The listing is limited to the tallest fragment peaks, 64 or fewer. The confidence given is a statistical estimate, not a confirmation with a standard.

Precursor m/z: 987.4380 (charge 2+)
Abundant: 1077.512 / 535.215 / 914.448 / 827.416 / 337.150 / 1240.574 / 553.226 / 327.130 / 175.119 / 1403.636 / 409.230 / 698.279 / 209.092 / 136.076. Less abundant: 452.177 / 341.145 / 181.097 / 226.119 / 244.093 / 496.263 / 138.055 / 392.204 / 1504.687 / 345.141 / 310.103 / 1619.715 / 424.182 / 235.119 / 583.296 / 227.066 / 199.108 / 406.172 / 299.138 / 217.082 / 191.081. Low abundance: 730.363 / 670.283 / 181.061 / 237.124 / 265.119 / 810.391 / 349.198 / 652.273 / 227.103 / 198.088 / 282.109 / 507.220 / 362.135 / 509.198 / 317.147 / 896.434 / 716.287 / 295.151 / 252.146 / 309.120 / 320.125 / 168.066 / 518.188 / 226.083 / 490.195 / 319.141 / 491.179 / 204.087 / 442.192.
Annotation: 175.119 (y1 +R), 409.230 (y3 +PH), 496.263 (y4 +S), 583.296 (y5 +S), 730.363 (y6 +F), 827.416 (y7 +P), 914.448 (y8 +S), 1077.512 (y9 +Y), 1240.574 (y10 +Y), 1403.636 (y11 +Y), 1504.687 (y12 +T), 1619.715 (y13 +D), 227.103 (b2 +EP), 295.151 (y2-NH3), 392.204 (y3-NH3), 810.391 (y7-NH3), 896.434 (y8-H2O), 209.092 (b2-H2O), 337.150 (b3-H2O), 452.177 (b4-H2O), 553.226 (b5-H2O), 716.287 (b6-H2O), 199.108 (a2), 217.082 (DT internal), 226.119 (PQ internal), 235.119 (PH internal), 237.124 (TY-CO internal), 244.093 (QD internal), 265.119 (TY internal), 327.130 (QDT-H2O internal), 341.145 (PQD internal), 345.141 (QDT internal), 442.192 (PQDT internal), 490.195 (YYY internal), 136.076 (immonium Y)
Likeliest peptide: EPQDTYYYSPFSSPHR (confidence 0.99)
Modifications: none
Matched intensity: 74%
Bonds covered: 13 of 15
Protein match: Clusterin (CLU, Q29482)
Protein positions: 198-213
Taxon: Equus caballus
Measured neutral mass: 1972.861 Da
Order taken from the database: E1-P2, P14-H15

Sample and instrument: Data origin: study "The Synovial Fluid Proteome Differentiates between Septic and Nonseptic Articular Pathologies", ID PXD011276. The sample comes from Equus caballus. The sample: material: synovial fluid; health: osteochondrosis; extract: ProteoMiner low-abundance protein enrichment, on-bead tryptic digest. The enzyme used for digestion was trypsin. Spectra were acquired on Q Exactive.